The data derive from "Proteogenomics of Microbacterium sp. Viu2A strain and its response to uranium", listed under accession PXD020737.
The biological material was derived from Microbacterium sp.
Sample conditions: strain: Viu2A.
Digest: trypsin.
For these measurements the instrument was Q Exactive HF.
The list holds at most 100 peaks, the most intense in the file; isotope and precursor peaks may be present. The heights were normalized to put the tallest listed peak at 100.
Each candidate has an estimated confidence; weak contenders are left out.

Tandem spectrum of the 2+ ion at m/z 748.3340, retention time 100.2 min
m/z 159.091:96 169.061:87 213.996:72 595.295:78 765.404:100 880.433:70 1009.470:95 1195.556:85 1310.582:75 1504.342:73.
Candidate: GQDWEDAVAYWR (prob. 99%)
Monoisotopic mass: 1494.6528 Da; Mass error: +0.4 ppm; Explained intensity: 83%; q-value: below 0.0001; Observed mass: 1494.653 Da
Identified fragments: imm(W) = 159.091, b2-NH3 = 169.061, y4 = 595.295, y6 = 765.404, y7 = 880.433, y8 = 1009.470, y9 = 1195.556, y10 = 1310.582